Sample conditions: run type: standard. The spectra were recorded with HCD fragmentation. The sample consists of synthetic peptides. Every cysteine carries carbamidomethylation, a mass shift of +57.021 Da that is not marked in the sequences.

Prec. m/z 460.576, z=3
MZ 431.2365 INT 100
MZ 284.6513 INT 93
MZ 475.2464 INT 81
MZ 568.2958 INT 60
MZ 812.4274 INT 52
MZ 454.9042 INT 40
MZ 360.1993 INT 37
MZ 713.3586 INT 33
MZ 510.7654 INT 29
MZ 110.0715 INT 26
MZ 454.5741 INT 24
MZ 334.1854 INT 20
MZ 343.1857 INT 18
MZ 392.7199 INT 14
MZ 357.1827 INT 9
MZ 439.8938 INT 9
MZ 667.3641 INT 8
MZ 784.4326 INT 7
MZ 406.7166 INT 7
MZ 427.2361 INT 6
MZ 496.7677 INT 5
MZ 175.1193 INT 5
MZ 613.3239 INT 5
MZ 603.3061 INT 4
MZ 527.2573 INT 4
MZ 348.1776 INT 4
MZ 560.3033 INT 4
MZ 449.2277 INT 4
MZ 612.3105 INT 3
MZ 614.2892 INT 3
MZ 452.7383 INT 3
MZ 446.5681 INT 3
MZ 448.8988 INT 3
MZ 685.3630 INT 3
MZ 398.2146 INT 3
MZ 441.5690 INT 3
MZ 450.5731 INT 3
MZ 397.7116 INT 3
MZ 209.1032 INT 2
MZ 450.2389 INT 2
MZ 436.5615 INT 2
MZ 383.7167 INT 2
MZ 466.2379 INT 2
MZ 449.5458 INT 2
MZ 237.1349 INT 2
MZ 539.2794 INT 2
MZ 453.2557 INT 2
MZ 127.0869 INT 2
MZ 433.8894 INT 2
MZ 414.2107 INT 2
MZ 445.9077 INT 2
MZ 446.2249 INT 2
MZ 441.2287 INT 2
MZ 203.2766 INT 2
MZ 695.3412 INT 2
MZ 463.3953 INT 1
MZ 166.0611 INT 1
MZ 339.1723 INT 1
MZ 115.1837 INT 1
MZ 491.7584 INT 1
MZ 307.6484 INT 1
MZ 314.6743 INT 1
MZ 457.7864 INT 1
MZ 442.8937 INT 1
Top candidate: GPSRESVVHAGQR (almost certain, 99%)
Monoisotopic mass: 1378.7066 Da | Matched intensity: 88% | Stretches of unproven order: S3-R4
Assignments:
MZ 431.2365 INT 100 = y4+
MZ 284.6513 INT 93 = y5++
MZ 475.2464 INT 81 = b9++
MZ 568.2958 INT 60 = y5+
MZ 812.4274 INT 52 = b8+
MZ 454.9042 INT 40 = precursor-NH3+++
MZ 360.1993 INT 37 = y3+
MZ 713.3586 INT 33 = b7+
MZ 510.7654 INT 29 = b10++
MZ 110.0715 INT 26 = imm. H
MZ 454.5741 INT 24 = precursor-H2O+++
MZ 334.1854 INT 20 = y6++
MZ 343.1857 INT 18 = ?
MZ 392.7199 INT 14 = ?
MZ 357.1827 INT 9 = b7++
MZ 439.8938 INT 9 = ?
MZ 667.3641 INT 8 = y6+
MZ 784.4326 INT 7 = a8+
MZ 406.7166 INT 7 = b8++
MZ 427.2361 INT 6 = y8++
MZ 496.7677 INT 5 = ?
MZ 175.1193 INT 5 = y1+
MZ 613.3239 INT 5 = y11++
MZ 603.3061 INT 4 = b12++
MZ 527.2573 INT 4 = b5+
MZ 348.1776 INT 4 = b7-H2O++
MZ 560.3033 INT 4 = ?
MZ 449.2277 INT 4 = ?
MZ 612.3105 INT 3 = ?
MZ 614.2892 INT 3 = b6+
MZ 452.7383 INT 3 = ?
MZ 446.5681 INT 3 = ?
MZ 448.8988 INT 3 = ?
MZ 685.3630 INT 3 = a7+
MZ 398.2146 INT 3 = b4+
MZ 441.5690 INT 3 = y12+++
MZ 450.5731 INT 3 = ?
MZ 397.7116 INT 3 = b8-H2O++
MZ 209.1032 INT 2 = internal HA
MZ 450.2389 INT 2 = ?
MZ 436.5615 INT 2 = ?
MZ 383.7167 INT 2 = y7++
MZ 466.2379 INT 2 = b9-H2O++
MZ 449.5458 INT 2 = ?
MZ 237.1349 INT 2 = internal VH
MZ 539.2794 INT 2 = b11++
MZ 453.2557 INT 2 = ?
MZ 127.0869 INT 2 = a2+
MZ 433.8894 INT 2 = ?
MZ 414.2107 INT 2 = y4-NH3+
MZ 445.9077 INT 2 = ?
MZ 446.2249 INT 2 = ?
MZ 441.2287 INT 2 = ?
MZ 203.2766 INT 2 = ?
MZ 695.3412 INT 2 = b7-H2O+
MZ 463.3953 INT 1 = ?
MZ 166.0611 INT 1 = ?
MZ 339.1723 INT 1 = ?
MZ 115.1837 INT 1 = ?
MZ 491.7584 INT 1 = y9++
MZ 307.6484 INT 1 = b6++
MZ 314.6743 INT 1 = ?
MZ 457.7864 INT 1 = ?
MZ 442.8937 INT 1 = ?